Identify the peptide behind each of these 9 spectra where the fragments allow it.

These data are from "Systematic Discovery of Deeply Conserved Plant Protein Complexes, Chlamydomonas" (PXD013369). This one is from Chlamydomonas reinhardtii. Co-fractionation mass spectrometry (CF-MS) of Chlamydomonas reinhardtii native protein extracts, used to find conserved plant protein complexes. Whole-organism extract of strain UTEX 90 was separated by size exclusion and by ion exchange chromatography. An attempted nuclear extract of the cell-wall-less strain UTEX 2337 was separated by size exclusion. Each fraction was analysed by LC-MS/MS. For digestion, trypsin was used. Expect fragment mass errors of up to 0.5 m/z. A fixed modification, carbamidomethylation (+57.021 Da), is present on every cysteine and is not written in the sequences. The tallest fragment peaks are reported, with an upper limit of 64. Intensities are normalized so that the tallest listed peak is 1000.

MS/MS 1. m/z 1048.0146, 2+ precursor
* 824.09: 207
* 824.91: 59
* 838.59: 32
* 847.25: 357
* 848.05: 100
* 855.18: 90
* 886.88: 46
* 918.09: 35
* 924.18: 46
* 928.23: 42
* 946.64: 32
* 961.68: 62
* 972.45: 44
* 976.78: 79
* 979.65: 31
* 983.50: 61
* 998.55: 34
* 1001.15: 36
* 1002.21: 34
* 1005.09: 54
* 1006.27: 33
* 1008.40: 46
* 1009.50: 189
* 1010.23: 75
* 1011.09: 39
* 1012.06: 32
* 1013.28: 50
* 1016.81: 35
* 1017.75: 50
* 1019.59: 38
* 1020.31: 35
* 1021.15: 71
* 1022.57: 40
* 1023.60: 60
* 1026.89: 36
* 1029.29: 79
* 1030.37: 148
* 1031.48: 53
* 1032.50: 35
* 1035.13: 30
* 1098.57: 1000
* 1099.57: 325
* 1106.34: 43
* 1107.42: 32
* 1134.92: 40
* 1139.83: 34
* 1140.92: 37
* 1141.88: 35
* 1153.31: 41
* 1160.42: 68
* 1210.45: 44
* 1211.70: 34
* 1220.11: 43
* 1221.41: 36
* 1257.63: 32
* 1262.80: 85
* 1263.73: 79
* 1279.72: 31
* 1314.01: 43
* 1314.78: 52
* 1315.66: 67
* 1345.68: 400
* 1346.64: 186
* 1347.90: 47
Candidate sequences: no peptide assigned

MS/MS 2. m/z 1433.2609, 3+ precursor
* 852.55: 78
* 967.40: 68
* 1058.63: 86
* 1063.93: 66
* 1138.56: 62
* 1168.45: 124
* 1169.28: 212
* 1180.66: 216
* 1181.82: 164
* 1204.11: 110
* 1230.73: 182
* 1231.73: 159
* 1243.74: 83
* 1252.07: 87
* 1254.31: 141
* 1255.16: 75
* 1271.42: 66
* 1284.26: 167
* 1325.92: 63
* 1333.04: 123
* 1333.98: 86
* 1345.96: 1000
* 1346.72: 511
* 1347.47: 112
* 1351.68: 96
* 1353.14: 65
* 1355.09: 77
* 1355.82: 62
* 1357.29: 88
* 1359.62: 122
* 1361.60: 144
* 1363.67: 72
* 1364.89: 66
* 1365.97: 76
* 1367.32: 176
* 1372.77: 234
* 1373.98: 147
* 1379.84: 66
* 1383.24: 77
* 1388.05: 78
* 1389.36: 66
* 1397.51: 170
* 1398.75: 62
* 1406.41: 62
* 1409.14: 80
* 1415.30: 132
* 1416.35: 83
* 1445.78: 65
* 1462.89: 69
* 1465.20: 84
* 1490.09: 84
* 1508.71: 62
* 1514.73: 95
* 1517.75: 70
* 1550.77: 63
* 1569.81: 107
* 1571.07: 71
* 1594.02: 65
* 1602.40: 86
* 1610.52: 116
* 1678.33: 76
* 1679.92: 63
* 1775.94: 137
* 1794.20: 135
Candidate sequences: no peptide assigned

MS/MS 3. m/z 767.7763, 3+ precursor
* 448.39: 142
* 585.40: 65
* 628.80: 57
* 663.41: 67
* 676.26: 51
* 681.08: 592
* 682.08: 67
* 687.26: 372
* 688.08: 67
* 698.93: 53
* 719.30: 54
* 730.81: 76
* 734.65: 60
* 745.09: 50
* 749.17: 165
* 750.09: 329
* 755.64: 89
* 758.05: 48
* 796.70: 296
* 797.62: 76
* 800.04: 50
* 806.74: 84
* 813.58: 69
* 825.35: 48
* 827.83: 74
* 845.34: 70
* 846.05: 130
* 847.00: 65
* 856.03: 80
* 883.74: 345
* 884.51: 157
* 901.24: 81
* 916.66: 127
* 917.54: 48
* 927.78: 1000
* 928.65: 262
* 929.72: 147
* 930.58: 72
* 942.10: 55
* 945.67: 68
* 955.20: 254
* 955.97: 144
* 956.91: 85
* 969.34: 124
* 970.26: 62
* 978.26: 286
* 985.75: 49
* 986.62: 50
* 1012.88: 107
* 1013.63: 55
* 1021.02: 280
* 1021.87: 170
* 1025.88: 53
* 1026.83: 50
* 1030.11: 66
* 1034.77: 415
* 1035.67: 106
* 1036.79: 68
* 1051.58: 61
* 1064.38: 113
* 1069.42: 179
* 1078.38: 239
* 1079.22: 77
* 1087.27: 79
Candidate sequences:
- IEAIFRPWRLPFVIDTLSK (confidence 45%)
Ions assigned:
* 448.39: 142 = y4
* 585.40: 65 = b9++
* 628.80: 57 = ?
* 663.41: 67 = ?
* 676.26: 51 = y6
* 681.08: 592 = ?
* 682.08: 67 = ?
* 687.26: 372 = y17+++
* 688.08: 67 = ?
* 698.93: 53 = ?
* 719.30: 54 = ?
* 730.81: 76 = ?
* 734.65: 60 = ?
* 745.09: 50 = ?
* 749.17: 165 = ?
* 750.09: 329 = ?
* 755.64: 89 = ?
* 758.05: 48 = ?
* 796.70: 296 = ?
* 797.62: 76 = ?
* 800.04: 50 = ?
* 806.74: 84 = ?
* 813.58: 69 = b13++
* 825.35: 48 = ?
* 827.83: 74 = ?
* 845.34: 70 = ?
* 846.05: 130 = ?
* 847.00: 65 = ?
* 856.03: 80 = ?
* 883.74: 345 = ?
* 884.51: 157 = ?
* 901.24: 81 = ?
* 916.66: 127 = ?
* 917.54: 48 = ?
* 927.78: 1000 = b15++
* 928.65: 262 = ?
* 929.72: 147 = ?
* 930.58: 72 = ?
* 942.10: 55 = ?
* 945.67: 68 = ?
* 955.20: 254 = ?
* 955.97: 144 = ?
* 956.91: 85 = ?
* 969.34: 124 = ?
* 970.26: 62 = ?
* 978.26: 286 = b16++
* 985.75: 49 = ?
* 986.62: 50 = ?
* 1012.88: 107 = ?
* 1013.63: 55 = b8
* 1021.02: 280 = ?
* 1021.87: 170 = ?
* 1025.88: 53 = ?
* 1026.83: 50 = ?
* 1030.11: 66 = y17++
* 1034.77: 415 = b17++
* 1035.67: 106 = ?
* 1036.79: 68 = ?
* 1051.58: 61 = ?
* 1064.38: 113 = ?
* 1069.42: 179 = ?
* 1078.38: 239 = b18++
* 1079.22: 77 = ?
* 1087.27: 79 = ?

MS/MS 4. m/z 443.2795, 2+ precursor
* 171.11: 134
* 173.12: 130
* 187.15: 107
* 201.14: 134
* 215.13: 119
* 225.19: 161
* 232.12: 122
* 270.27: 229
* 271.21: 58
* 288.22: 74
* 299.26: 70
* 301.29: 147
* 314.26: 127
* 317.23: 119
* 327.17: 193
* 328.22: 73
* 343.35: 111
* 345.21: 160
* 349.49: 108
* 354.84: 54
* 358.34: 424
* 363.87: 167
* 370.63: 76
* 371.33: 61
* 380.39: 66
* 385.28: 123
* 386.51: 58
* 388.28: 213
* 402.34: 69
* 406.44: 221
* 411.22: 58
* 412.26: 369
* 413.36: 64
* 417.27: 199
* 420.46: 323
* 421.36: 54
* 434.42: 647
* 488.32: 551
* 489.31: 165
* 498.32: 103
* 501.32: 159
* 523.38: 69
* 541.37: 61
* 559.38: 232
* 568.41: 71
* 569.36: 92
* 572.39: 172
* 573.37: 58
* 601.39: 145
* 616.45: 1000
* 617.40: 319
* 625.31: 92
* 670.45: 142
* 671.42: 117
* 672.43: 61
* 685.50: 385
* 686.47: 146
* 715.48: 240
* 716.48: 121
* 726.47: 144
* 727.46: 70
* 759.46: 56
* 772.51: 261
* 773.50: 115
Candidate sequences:
- IGVGLTLGR (confidence 85%)
Chemical formula: C39H72N12O11
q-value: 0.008
Protein's organism: Chlamydomonas reinhardtii
Ions assigned:
* 171.11: 134 = b2
* 173.12: 130 = ?
* 187.15: 107 = ?
* 201.14: 134 = ?
* 215.13: 119 = ?
* 225.19: 161 = ?
* 232.12: 122 = y2
* 270.27: 229 = b3
* 271.21: 58 = ?
* 288.22: 74 = ?
* 299.26: 70 = a4
* 301.29: 147 = ?
* 314.26: 127 = ?
* 317.23: 119 = ?
* 327.17: 193 = b4 or y3-H2O
* 328.22: 73 = ?
* 343.35: 111 = ?
* 345.21: 160 = y3
* 349.49: 108 = ?
* 354.84: 54 = ?
* 358.34: 424 = y7++
* 363.87: 167 = ?
* 370.63: 76 = ?
* 371.33: 61 = ?
* 380.39: 66 = ?
* 385.28: 123 = ?
* 386.51: 58 = ?
* 388.28: 213 = ?
* 402.34: 69 = ?
* 406.44: 221 = ?
* 411.22: 58 = ?
* 412.26: 369 = ?
* 413.36: 64 = ?
* 417.27: 199 = ?
* 420.46: 323 = ?
* 421.36: 54 = ?
* 434.42: 647 = precursor-H2O++
* 488.32: 551 = ?
* 489.31: 165 = ?
* 498.32: 103 = ?
* 501.32: 159 = ?
* 523.38: 69 = b6-H2O
* 541.37: 61 = ?
* 559.38: 232 = y5
* 568.41: 71 = ?
* 569.36: 92 = ?
* 572.39: 172 = ?
* 573.37: 58 = ?
* 601.39: 145 = ?
* 616.45: 1000 = y6
* 617.40: 319 = y6 iso1
* 625.31: 92 = ?
* 670.45: 142 = ?
* 671.42: 117 = ?
* 672.43: 61 = ?
* 685.50: 385 = ?
* 686.47: 146 = ?
* 715.48: 240 = y7
* 716.48: 121 = y7 iso1
* 726.47: 144 = ?
* 727.46: 70 = ?
* 759.46: 56 = ?
* 772.51: 261 = y8
* 773.50: 115 = y8 iso1

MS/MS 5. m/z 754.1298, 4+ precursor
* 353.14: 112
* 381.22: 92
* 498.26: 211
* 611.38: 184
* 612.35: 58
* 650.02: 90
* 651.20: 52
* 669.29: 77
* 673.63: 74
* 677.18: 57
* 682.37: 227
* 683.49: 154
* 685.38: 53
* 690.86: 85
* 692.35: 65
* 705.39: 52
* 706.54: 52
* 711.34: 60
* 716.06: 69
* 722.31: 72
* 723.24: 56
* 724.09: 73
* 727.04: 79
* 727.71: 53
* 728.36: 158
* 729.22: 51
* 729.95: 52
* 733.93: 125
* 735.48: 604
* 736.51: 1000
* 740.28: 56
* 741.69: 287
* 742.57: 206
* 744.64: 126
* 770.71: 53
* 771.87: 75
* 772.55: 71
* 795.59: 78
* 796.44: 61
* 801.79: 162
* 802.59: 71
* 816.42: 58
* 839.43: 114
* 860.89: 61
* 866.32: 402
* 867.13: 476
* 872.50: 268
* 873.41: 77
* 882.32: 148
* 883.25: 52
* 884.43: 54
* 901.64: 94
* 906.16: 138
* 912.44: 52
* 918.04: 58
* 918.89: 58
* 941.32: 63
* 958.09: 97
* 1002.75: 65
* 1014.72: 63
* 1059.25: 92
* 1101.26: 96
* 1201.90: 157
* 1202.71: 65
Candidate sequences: no reliable match

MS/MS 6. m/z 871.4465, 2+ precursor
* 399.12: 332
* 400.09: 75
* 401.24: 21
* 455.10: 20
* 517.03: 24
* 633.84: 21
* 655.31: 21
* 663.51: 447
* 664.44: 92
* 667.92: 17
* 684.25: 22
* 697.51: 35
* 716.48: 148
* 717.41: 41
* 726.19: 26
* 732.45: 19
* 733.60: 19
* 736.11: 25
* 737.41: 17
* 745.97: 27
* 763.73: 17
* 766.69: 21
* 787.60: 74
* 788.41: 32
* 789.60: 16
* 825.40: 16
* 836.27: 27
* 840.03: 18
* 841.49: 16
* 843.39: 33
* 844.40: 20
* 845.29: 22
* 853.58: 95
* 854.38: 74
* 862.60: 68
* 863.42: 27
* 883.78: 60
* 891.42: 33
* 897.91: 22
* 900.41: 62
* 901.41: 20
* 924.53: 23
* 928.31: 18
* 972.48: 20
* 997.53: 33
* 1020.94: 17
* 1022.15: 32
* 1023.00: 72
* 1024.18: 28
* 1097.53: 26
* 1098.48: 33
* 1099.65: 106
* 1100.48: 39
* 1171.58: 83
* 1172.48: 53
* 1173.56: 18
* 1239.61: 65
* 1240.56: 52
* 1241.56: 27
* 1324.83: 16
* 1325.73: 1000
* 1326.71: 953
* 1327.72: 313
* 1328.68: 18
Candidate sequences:
- QVFQPELGPNAPTSTR (confidence 50%)
Ions assigned:
* 399.12: 332 = ?
* 400.09: 75 = ?
* 401.24: 21 = ?
* 455.10: 20 = ?
* 517.03: 24 = ?
* 633.84: 21 = ?
* 655.31: 21 = ?
* 663.51: 447 = ?
* 664.44: 92 = ?
* 667.92: 17 = ?
* 684.25: 22 = ?
* 697.51: 35 = ?
* 716.48: 148 = ?
* 717.41: 41 = ?
* 726.19: 26 = ?
* 732.45: 19 = ?
* 733.60: 19 = ?
* 736.11: 25 = ?
* 737.41: 17 = ?
* 745.97: 27 = ?
* 763.73: 17 = ?
* 766.69: 21 = ?
* 787.60: 74 = ?
* 788.41: 32 = ?
* 789.60: 16 = ?
* 825.40: 16 = ?
* 836.27: 27 = ?
* 840.03: 18 = ?
* 841.49: 16 = ?
* 843.39: 33 = y8
* 844.40: 20 = y8 iso1
* 845.29: 22 = ?
* 853.58: 95 = ?
* 854.38: 74 = ?
* 862.60: 68 = ?
* 863.42: 27 = ?
* 883.78: 60 = ?
* 891.42: 33 = ?
* 897.91: 22 = ?
* 900.41: 62 = y9
* 901.41: 20 = y9 iso1
* 924.53: 23 = ?
* 928.31: 18 = ?
* 972.48: 20 = ?
* 997.53: 33 = ?
* 1020.94: 17 = ?
* 1022.15: 32 = ?
* 1023.00: 72 = ?
* 1024.18: 28 = ?
* 1097.53: 26 = ?
* 1098.48: 33 = ?
* 1099.65: 106 = ?
* 1100.48: 39 = ?
* 1171.58: 83 = ?
* 1172.48: 53 = ?
* 1173.56: 18 = ?
* 1239.61: 65 = y12
* 1240.56: 52 = y12 iso1
* 1241.56: 27 = ?
* 1324.83: 16 = ?
* 1325.73: 1000 = ?
* 1326.71: 953 = ?
* 1327.72: 313 = ?
* 1328.68: 18 = ?

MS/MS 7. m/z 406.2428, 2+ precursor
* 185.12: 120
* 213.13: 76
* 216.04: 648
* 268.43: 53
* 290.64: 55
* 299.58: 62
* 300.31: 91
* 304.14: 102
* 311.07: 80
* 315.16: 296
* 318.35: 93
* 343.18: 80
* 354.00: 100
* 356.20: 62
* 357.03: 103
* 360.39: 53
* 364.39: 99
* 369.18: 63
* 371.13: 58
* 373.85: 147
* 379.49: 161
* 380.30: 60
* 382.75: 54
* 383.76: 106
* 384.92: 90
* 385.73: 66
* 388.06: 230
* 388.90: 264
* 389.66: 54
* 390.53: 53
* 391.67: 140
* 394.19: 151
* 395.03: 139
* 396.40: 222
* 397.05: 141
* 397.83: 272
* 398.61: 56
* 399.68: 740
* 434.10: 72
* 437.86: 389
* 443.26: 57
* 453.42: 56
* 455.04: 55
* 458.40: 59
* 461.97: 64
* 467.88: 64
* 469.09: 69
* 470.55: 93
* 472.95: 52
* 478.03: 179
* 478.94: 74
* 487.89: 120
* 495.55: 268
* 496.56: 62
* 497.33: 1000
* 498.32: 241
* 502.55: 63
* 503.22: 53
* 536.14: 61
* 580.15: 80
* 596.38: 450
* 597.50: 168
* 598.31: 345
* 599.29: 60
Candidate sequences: not identified

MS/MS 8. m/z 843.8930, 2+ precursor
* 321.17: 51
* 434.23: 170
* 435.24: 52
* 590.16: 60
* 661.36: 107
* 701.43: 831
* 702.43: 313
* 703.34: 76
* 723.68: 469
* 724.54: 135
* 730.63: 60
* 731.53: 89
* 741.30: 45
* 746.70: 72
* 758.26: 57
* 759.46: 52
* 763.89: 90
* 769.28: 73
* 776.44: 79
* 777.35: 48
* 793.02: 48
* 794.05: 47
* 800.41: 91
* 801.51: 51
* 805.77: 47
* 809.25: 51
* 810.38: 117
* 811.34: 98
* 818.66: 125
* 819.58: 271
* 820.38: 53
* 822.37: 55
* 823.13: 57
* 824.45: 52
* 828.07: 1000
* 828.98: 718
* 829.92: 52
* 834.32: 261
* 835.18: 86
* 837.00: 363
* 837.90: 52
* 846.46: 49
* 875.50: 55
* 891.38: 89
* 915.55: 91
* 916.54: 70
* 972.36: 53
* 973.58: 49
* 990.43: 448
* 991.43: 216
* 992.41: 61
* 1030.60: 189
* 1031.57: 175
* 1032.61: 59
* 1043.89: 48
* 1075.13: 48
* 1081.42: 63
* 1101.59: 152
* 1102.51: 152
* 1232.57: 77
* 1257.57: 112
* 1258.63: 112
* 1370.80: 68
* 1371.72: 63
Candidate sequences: unidentified

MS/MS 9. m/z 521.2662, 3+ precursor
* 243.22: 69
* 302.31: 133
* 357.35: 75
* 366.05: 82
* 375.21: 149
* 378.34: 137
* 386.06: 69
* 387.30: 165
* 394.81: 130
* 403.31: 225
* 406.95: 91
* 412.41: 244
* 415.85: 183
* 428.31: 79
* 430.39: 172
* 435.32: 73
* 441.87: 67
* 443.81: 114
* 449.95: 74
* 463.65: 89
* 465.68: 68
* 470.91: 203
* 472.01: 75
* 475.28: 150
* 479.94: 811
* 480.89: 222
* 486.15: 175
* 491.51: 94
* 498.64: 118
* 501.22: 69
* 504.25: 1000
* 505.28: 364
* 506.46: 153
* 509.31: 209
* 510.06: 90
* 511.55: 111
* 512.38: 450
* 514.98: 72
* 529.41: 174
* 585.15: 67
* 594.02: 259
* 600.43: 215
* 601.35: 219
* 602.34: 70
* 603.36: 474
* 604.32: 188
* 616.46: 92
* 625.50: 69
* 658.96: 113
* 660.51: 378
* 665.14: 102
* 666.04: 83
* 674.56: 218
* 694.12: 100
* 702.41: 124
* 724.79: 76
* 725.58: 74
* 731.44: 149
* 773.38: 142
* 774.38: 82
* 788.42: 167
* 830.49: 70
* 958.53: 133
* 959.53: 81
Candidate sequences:
- VRDMVTAGQVEEAR with an M+1 precursor (confidence 90%)
Chemical formula: C63H109N21O23S
Ions assigned:
* 243.22: 69 = ?
* 302.31: 133 = y5++
* 357.35: 75 = ?
* 366.05: 82 = ?
* 375.21: 149 = y3
* 378.34: 137 = b7-H2O++
* 386.06: 69 = ?
* 387.30: 165 = b7++
* 394.81: 130 = y7++
* 403.31: 225 = ?
* 406.95: 91 = ?
* 412.41: 244 = ?
* 415.85: 183 = b8++
* 428.31: 79 = ?
* 430.39: 172 = y8++
* 435.32: 73 = ?
* 441.87: 67 = ?
* 443.81: 114 = ?
* 449.95: 74 = ?
* 463.65: 89 = ?
* 465.68: 68 = ?
* 470.91: 203 = b9-H2O++
* 472.01: 75 = ?
* 475.28: 150 = ?
* 479.94: 811 = b9++
* 480.89: 222 = ?
* 486.15: 175 = ?
* 491.51: 94 = ?
* 498.64: 118 = ?
* 501.22: 69 = ?
* 504.25: 1000 = y4
* 505.28: 364 = y4 iso1
* 506.46: 153 = ?
* 509.31: 209 = ?
* 510.06: 90 = ?
* 511.55: 111 = ?
* 512.38: 450 = ?
* 514.98: 72 = precursor-H2O+++
* 529.41: 174 = b10++
* 585.15: 67 = ?
* 594.02: 259 = b11++
* 600.43: 215 = ?
* 601.35: 219 = b5
* 602.34: 70 = b5 iso1
* 603.36: 474 = y5
* 604.32: 188 = y5 iso1
* 616.46: 92 = ?
* 625.50: 69 = ?
* 658.96: 113 = ?
* 660.51: 378 = ?
* 665.14: 102 = ?
* 666.04: 83 = ?
* 674.56: 218 = ?
* 694.12: 100 = b13++
* 702.41: 124 = b6
* 724.79: 76 = ?
* 725.58: 74 = ?
* 731.44: 149 = y6 or y13++
* 773.38: 142 = b7
* 774.38: 82 = b7 iso1
* 788.42: 167 = y7
* 830.49: 70 = b8
* 958.53: 133 = b9
* 959.53: 81 = b9 iso1